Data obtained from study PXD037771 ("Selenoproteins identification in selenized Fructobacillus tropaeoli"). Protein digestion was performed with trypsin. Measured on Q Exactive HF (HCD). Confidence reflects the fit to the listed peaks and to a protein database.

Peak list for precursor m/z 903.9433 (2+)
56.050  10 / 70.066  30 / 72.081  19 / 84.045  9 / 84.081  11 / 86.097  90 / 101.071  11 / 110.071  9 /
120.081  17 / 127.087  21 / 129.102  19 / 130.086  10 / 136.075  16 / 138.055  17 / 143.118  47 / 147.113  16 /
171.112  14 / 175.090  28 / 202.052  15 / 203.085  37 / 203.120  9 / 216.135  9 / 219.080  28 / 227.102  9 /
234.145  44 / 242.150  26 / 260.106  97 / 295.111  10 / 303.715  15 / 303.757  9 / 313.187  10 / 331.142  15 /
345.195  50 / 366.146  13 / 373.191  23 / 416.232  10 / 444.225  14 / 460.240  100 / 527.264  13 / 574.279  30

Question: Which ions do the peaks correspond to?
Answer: y1 +K at 147.113; y2 +S at 234.145; y4 +PE at 460.240; y5 +N at 574.279; b2 +AM at 203.085; b3 +G at 260.106; b4 +I at 373.191; b5 +A at 444.225; y1-H2O at 129.102; y1-NH3 at 130.086; y2-H2O at 216.135; b6-CH4SO at 527.264; a2 at 175.090; a4 at 345.195; a5 at 416.232; int(GI-CO) at 143.118; int(GI) at 171.112; int(AM(ox)) at 219.080; int(PE) at 227.102; int(GIA) at 242.150; int(M(ox)F) at 295.111; int(AM(ox)F) at 366.146; immonium P at 70.066; immonium E-H2O at 84.045; immonium K-NH3 at 84.081; immonium L/I at 86.097; immonium F at 120.081

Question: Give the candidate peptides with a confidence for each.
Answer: AMGIAM(ox)FGPIDINPESK (very high, 99%)

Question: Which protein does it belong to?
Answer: Fructokinase (FTRO_0070900, A0A3F3H2T3), residues 55 to 71.

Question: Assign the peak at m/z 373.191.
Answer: The identity of the m/z 373.191 peak is b4: the first 4 residues (AMGI), charge 1+.

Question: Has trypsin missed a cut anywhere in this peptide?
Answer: Count: 0.

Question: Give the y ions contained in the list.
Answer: y1, y2, y4 and y5.